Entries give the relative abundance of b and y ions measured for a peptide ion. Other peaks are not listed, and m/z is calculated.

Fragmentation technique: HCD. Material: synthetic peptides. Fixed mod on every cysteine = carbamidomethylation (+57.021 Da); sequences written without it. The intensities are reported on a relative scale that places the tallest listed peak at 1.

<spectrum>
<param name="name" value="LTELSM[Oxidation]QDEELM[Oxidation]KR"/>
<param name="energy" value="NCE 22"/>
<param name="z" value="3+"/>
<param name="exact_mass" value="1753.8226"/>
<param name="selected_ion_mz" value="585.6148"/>
<MZ>175.12 215.14 282.17 344.18 346.69 411.21 450.25 457.27 468.73 532.76 544.30 563.33 606.27 649.79 692.38 706.33 770.85 819.39 821.38 934.42 936.45 1064.50</MZ>
<h>0.005 0.243 0.004 0.053 0.004 0.012 0.003 0.027 0.003 0.013 0.005 0.005 0.040 0.313 0.006 0.304 1.000 0.003 0.401 0.003 0.004 0.004</h>
<label>"y1+" "b2+" "y4++" "b3+" "y5++" "y6++" "y3+" "b4+" "y7++" "y8++" "b5+" "y4+" "y9++" "y10++" "y5+" "y11++" "y12++" "b7+" "y13++" "b8+" "y7+" "y8+"</label>
</spectrum>

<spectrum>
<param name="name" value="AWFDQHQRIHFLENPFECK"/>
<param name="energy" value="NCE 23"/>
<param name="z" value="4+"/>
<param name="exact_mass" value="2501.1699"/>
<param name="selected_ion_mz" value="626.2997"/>
<MZ>147.11 258.12 307.14 340.66 397.68 436.19 489.57 527.27 570.28 573.29 583.25 592.28 608.30 618.97 660.32 661.66 680.31 700.00 733.86 749.03 790.40 794.35 811.05 854.92 911.94 923.39 1036.48</MZ>
<h>0.015 0.217 0.039 0.233 0.052 0.049 0.025 0.088 0.090 0.023 0.081 0.021 0.291 0.019 0.088 0.040 0.229 0.083 0.116 1.000 0.215 0.051 0.081 0.139 0.368 0.034 0.020</h>
<label>"y1+" "b2+" "y2+" "y5++" "y6++" "y3+" "b11+++" "b12+++" "b13+++" "y13+++" "y4+" "y9++" "b14+++" "y14+++" "b10++" "y15+++" "y5+" "y16+++" "b11++" "y17+++" "b12++" "y6+" "y18+++" "b13++" "b14++" "y7+" "y8+"</label>
</spectrum>

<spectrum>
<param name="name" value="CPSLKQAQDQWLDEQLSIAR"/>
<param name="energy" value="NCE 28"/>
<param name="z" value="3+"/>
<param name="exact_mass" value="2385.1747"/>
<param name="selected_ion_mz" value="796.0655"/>
<MZ>175.12 246.16 258.09 344.21 345.12 357.68 359.24 446.27 457.23 458.21 514.75 522.79 559.36 578.77 586.30 615.83 671.81 687.41 714.36 728.36 785.40 785.87 816.46 850.39 913.46 931.48 964.99 970.96 1021.54 1028.48 1044.57 1065.05 1156.54 1230.65 1358.71 1473.73</MZ>
<h>0.071 0.132 0.044 0.006 0.052 0.007 0.092 0.316 0.028 0.062 0.146 0.023 0.240 0.194 0.044 0.044 0.275 0.224 0.086 0.116 0.092 0.109 0.291 0.045 0.132 1.000 0.031 0.023 0.013 0.090 0.614 0.040 0.157 0.212 0.027 0.024</h>
<label>"y1+" "y2+" "b2+" "y6++" "b3+" "b6++" "y3+" "y4+" "b8++" "b4+" "b9++" "y9++" "y5+" "b10++" "b5+" "y10++" "b11++" "y6+" "b6+" "b12++" "b7+" "b13++" "y7+" "b14++" "b8+" "y8+" "y16++" "b16++" "y17++" "b9+" "y9+" "y18++" "b10+" "y10+" "y11+" "y12+"</label>
</spectrum>

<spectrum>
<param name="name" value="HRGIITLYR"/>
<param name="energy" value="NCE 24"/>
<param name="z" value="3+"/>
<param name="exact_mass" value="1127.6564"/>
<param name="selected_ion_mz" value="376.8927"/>
<MZ>147.59 169.59 175.12 176.10 226.14 232.64 276.66 289.18 294.17 333.20 338.18 339.71 351.19 396.25 451.27 464.27 496.31 552.31 577.36 665.40 678.40 778.48 791.49 835.50</MZ>
<h>0.026 0.002 0.093 0.067 0.028 0.224 0.041 0.256 0.019 0.008 0.339 0.132 0.054 0.026 0.448 0.536 0.063 1.000 0.171 0.104 0.052 0.008 0.015 0.013</h>
<label>"b2++" "y2++" "y1+" "b3++" "y3++" "b4++" "y4++" "b5++" "b2+" "y5++" "y2+" "b6++" "b3+" "b7++" "y3+" "b4+" "y8++" "y4+" "b5+" "y5+" "b6+" "y6+" "b7+" "y7+"</label>
</spectrum>

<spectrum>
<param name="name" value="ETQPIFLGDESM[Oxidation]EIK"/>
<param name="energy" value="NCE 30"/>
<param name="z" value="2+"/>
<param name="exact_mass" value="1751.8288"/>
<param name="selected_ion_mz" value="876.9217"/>
<MZ>147.11 260.20 359.16 389.24 456.21 519.24 536.27 569.29 592.78 623.31 697.85 716.36 752.35 761.88 829.45 867.38 924.40 1037.48 1184.55 1297.63 1394.69</MZ>
<h>0.100 0.082 0.166 0.023 0.046 0.013 0.059 0.064 0.018 0.124 0.312 0.060 0.149 0.015 0.049 0.101 1.000 0.573 0.704 0.101 0.740</h>
<label>"y1+" "y2+" "b3+" "y3+" "b4+" "y9++" "y4+" "b5+" "y10++" "y5+" "y12++" "b6+" "y6+" "y13++" "b7+" "y7+" "y8+" "y9+" "y10+" "y11+" "y12+"</label>
</spectrum>

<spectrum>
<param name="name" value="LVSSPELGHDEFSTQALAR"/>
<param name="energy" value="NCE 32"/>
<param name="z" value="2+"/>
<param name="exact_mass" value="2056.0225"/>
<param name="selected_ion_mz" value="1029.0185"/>
<MZ>175.12 213.16 246.16 300.19 613.32 637.81 659.38 666.32 722.86 726.40 746.42 835.91 879.43 893.48 922.94 1022.53 1137.55 1274.61 1331.63 1444.72 1573.76 1670.81</MZ>
<h>0.281 0.356 0.103 0.112 0.107 0.182 0.091 0.103 0.181 0.108 0.229 1.000 0.146 0.238 0.354 0.323 0.479 0.362 0.761 0.215 0.087 0.227</h>
<label>"y1+" "b2+" "y2+" "b3+" "b6+" "y11++" "y6+" "y12++" "y13++" "b7+" "y7+" "y15++" "y16++" "y8+" "y17++" "y9+" "y10+" "y11+" "y12+" "y13+" "y14+" "y15+"</label>
</spectrum>

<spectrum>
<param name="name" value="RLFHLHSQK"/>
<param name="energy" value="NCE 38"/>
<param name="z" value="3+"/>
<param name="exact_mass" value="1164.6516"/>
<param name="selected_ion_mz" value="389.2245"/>
<MZ>147.11 250.13 270.19 275.17 277.66 334.21 362.20 402.74 417.26 499.26 554.32 667.40</MZ>
<h>0.321 0.072 0.266 0.058 0.144 0.055 0.225 0.055 0.711 0.170 1.000 0.602</h>
<label>"y1+" "y4++" "b2+" "y2+" "b4++" "b5++" "y3+" "b6++" "b3+" "y4+" "b4+" "b5+"</label>
</spectrum>

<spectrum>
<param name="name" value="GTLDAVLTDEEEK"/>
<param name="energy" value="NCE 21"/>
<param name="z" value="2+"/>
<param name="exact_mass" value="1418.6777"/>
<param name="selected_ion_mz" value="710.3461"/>
<MZ>147.11 159.08 272.16 276.16 387.19 405.20 458.22 481.74 517.26 534.24 557.29 574.77 631.31 649.27 670.38 750.32 771.42 863.40 886.45 962.47 1015.49 1033.50 1144.54 1148.53 1261.62 1273.58</MZ>
<h>0.041 0.058 0.033 0.046 0.162 0.034 0.237 0.003 0.006 0.055 0.403 0.006 0.141 0.216 0.193 0.625 0.076 1.000 0.016 0.432 0.018 0.199 0.014 0.245 0.039 0.022</h>
<label>"y1+" "b2+" "b3+" "y2+" "b4+" "y3+" "b5+" "y8++" "y9++" "y4+" "b6+" "y10++" "y11++" "y5+" "b7+" "y6+" "b8+" "y7+" "b9+" "y8+" "b10+" "y9+" "b11+" "y10+" "y11+" "b12+"</label>
</spectrum>

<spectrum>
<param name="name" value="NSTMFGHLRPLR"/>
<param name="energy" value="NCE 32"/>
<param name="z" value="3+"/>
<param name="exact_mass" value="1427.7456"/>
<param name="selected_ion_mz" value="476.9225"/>
<MZ>175.12 202.08 327.72 385.26 396.25 424.76 498.30 563.82 614.34 657.86</MZ>
<h>0.154 0.122 0.030 0.093 0.099 0.415 1.000 0.932 0.890 0.398</h>
<label>"y1+" "b2+" "y5++" "y3+" "y6++" "y7++" "y8++" "y9++" "y10++" "y11++"</label>
</spectrum>

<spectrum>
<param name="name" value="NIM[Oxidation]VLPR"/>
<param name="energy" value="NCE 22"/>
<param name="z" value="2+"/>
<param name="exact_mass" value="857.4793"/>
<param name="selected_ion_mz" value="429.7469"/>
<MZ>175.12 228.13 272.17 316.18 372.73 375.17 385.26 474.24 484.32 587.32 631.36 744.44</MZ>
<h>0.013 0.258 0.179 0.115 0.231 0.129 0.152 0.076 0.336 0.029 1.000 0.010</h>
<label>"y1+" "b2+" "y2+" "y5++" "y6++" "b3+" "y3+" "b4+" "y4+" "b5+" "y5+" "y6+"</label>
</spectrum>

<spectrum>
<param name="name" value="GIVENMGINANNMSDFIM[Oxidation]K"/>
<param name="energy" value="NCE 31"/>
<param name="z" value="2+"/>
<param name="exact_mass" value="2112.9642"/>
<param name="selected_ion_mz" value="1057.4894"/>
<MZ>147.11 171.11 270.18 294.15 399.22 407.23 513.27 554.30 644.31 669.33 701.33 756.36 814.41 887.40 1001.44 1115.49 1186.52 1300.57 1413.65 1470.67 1601.71</MZ>
<h>0.184 0.514 0.657 1.000 0.109 0.482 0.091 0.691 0.440 0.341 0.116 0.593 0.101 0.341 0.258 0.497 0.410 0.751 0.079 0.409 0.076</h>
<label>"y1+" "b2+" "b3+" "y2+" "b4+" "y3+" "b5+" "y4+" "b6+" "y5+" "b7+" "y6+" "b8+" "y7+" "y8+" "y9+" "y10+" "y11+" "y12+" "y13+" "y14+"</label>
</spectrum>

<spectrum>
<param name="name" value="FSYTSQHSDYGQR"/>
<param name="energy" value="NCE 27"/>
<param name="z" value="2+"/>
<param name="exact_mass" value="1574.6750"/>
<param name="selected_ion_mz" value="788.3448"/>
<MZ>175.12 235.11 303.18 360.20 398.17 431.69 495.72 499.22 523.26 527.22 539.24 586.25 589.76 671.29 701.29 714.31 714.81 725.32 851.37 862.38 938.40 990.44 1053.43 1077.47 1178.52 1216.49 1273.51 1341.58 1401.57</MZ>
<h>0.153 0.135 0.028 0.176 0.080 0.092 0.037 0.166 0.920 0.027 0.290 0.052 0.696 0.822 0.024 0.082 0.529 0.808 0.233 1.000 0.087 0.334 0.391 0.560 0.305 0.072 0.026 0.088 0.049</h>
<label>"y1+" "b2+" "y2+" "y3+" "b3+" "y7++" "y8++" "b4+" "y4+" "b9++" "y9++" "b5+" "y10++" "y11++" "b12++" "b6+" "y12++" "y6+" "b7+" "y7+" "b8+" "y8+" "b9+" "y9+" "y10+" "b10+" "b11+" "y11+" "b12+"</label>
</spectrum>

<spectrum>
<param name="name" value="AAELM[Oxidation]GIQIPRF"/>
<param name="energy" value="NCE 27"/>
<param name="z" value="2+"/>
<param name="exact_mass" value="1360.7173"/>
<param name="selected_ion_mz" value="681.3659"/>
<MZ>143.08 166.09 272.12 322.19 385.21 419.24 489.27 532.24 532.32 545.81 589.27 598.83 610.33 645.85 660.38 702.35 773.47 830.49 943.49 977.52 1040.54 1090.61 1219.65</MZ>
<h>0.203 0.104 0.392 0.035 0.165 1.000 0.088 0.108 0.267 0.199 0.076 0.011 0.035 0.022 0.514 0.131 0.095 0.631 0.130 0.425 0.019 0.127 0.030</h>
<label>"b2+" "y1+" "b3+" "y2+" "b4+" "y3+" "y8++" "b5+" "y4+" "y9++" "b6+" "b11++" "y10++" "y11++" "y5+" "b7+" "y6+" "y7+" "b9+" "y8+" "b10+" "y9+" "y10+"</label>
</spectrum>

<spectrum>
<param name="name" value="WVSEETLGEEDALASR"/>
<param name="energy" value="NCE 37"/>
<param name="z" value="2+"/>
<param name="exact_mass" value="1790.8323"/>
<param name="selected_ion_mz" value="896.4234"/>
<MZ>175.12 286.15 333.19 517.31 632.34 761.38 890.42 947.44 1060.53 1161.57 1506.69</MZ>
<h>0.358 0.167 0.181 0.968 0.189 0.211 0.224 1.000 0.470 0.378 0.890</h>
<label>"y1+" "b2+" "y3+" "y5+" "y6+" "y7+" "y8+" "y9+" "y10+" "y11+" "y14+"</label>
</spectrum>